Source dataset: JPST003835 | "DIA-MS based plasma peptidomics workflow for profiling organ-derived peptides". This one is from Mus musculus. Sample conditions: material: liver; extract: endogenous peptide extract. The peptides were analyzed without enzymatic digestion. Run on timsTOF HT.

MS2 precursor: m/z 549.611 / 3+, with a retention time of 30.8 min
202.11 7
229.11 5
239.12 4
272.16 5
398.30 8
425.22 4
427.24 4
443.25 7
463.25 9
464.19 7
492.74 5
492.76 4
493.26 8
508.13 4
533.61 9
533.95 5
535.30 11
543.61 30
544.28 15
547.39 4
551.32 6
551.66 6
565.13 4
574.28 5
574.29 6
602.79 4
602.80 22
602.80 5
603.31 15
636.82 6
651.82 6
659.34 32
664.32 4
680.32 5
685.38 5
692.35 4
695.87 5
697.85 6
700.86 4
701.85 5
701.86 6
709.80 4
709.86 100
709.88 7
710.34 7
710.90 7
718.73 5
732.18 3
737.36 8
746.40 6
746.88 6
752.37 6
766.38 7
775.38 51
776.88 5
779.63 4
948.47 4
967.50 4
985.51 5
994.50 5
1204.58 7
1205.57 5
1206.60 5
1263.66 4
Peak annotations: 427.24 -> y4, 492.76 -> y8²⁺, 574.28 -> y9²⁺ +Y, 1204.58 -> y10 +G, 602.80 -> y10²⁺, 659.34 -> y11²⁺ +L, 709.86 -> y12²⁺ +T, 775.38 -> y13²⁺ +M, 700.86 -> y12-H2O²⁺, 766.38 -> y13-H2O²⁺, 425.22 -> b4-H2O, 737.36 -> b13-H2O²⁺, 543.61 -> p-H2O³⁺, 272.16 -> internal-TLG, 464.19 -> internal-YWN
Possible identities:
1. PMTLGYWNTRGLTH (99%)
Share of listed intensity explained: 50%
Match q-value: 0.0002
Species: Mus musculus
Precursor neutral mass: 1645.811 Da
Order not shown by the fragments: W7-R10, G11-H14